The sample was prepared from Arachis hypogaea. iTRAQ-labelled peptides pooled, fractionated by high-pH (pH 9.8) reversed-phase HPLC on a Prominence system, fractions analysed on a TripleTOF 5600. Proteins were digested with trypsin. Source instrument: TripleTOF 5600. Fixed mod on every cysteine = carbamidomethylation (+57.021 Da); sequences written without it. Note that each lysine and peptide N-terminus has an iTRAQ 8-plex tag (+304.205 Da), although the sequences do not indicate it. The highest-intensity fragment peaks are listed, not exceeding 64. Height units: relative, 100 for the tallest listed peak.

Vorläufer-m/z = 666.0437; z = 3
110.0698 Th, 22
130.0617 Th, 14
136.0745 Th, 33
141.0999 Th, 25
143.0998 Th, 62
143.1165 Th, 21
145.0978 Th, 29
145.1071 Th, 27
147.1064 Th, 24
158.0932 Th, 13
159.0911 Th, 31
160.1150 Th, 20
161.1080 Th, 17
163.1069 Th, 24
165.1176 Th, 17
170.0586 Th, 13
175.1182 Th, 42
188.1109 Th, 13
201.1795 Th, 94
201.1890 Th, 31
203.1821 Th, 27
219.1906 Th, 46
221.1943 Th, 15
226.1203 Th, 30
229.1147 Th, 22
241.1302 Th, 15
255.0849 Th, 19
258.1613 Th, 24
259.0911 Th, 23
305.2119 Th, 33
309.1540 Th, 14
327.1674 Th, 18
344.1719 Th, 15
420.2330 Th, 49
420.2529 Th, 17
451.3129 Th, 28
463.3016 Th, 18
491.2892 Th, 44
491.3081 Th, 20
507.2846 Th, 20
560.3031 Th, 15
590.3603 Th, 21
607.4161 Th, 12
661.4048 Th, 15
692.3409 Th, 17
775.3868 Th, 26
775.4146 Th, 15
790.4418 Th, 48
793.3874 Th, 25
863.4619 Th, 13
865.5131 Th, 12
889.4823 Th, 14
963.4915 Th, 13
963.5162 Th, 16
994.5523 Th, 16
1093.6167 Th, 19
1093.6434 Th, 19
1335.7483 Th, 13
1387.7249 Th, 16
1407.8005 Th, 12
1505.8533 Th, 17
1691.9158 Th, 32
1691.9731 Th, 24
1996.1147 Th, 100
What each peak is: b4 = 790.4418, b1 = 491.2892, y1 = 175.1182, cleaved tag = 305.2119, Imm-W = 159.0911, b2 = 590.3603, y6 = 1093.6167, a1 = 463.3016, y10 = 1505.8533, y5 = 994.5523, b3 = 661.4048, y1-17 = 158.0932, y8 = 1335.7483, y2 = 607.4161, y4 = 865.5131
Potential peptides:
1) WVAEIVEEEKR [0.99]
Modifications: only the fixed ones
Precursor mass error: -7.9 ppm
Share of listed intensity explained: 22%
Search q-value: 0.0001
Order taken from the database: none